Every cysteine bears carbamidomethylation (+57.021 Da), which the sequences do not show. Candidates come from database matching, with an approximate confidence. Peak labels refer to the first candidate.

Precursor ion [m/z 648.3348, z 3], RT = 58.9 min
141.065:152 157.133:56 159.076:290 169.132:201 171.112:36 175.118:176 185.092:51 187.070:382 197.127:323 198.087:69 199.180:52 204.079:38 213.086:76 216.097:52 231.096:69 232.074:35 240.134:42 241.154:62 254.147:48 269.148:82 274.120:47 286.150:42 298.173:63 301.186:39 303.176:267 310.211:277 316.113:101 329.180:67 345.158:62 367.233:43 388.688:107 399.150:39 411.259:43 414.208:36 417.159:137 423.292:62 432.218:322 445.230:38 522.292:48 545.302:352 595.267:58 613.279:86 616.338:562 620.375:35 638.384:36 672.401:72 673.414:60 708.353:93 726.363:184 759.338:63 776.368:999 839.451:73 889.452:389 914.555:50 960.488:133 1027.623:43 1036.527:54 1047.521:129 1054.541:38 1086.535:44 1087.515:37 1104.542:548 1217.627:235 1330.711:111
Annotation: {"175.118": "y1", "303.176": "y2", "432.218": "y3", "545.302": "y4", "616.338": "y5", "776.368": "y6", "388.688": "y6^2+", "889.452": "y7", "445.230": "y7^2+", "960.488": "y8", "1047.521": "y9", "1104.542": "y10", "1217.627": "y11", "1330.711": "y12", "187.070": "b2", "316.113": "b3", "417.159": "b4", "613.279": "b6", "726.363": "b7", "839.451": "b8", "1054.541": "b11", "286.150": "y2-NH3", "414.208": "y3-H2O", "759.338": "y6-NH3", "1086.535": "y10-H2O", "1087.515": "y10-NH3", "399.150": "b4-H2O", "595.267": "b6-H2O", "708.353": "b7-H2O", "1036.527": "b11-H2O", "159.076": "a2", "169.132": "internal PV-CO", "171.112": "internal IG", "197.127": "internal PV", "198.087": "internal GSA-H2O", "204.079": "internal CA-CO", "213.086": "internal ET-H2O", "216.097": "internal GSA", "231.096": "internal ET", "232.074": "internal CA", "274.120": "internal LC", "298.173": "internal TPV", "310.211": "internal PVI", "329.180": "internal IGSA", "345.158": "internal ALC", "411.259": "internal TPVI", "423.292": "internal PVII"}
Proposed sequence: GEETPVIIGSALCALEQR, 0.99
Modified residues: only the fixed ones | Error: -0.2 ppm | Cleavages seen: 15 of 17 | From protein: Elongation factor Tu (TUFM, A0A8C0PZN9) | Residues: 213-230 | Organism: Canis lupus | Precursor neutral mass: 1941.983 Da

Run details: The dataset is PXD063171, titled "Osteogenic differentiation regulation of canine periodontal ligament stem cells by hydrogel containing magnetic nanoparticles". Sample source (organism): Canis lupus lupus. The study tests whether an injectable silk fibroin hydrogel containing magnetic nanohydroxyapatite and/or osteogenic growth peptide promotes osteogenic differentiation of canine periodontal ligament stem cells. Proteomics of cells cultured with the different hydrogel formulations was used to identify the signalling pathways involved. Sample conditions: material: periodontal ligament stem cells. Protein digestion was performed with trypsin. Instrument = Q Exactive.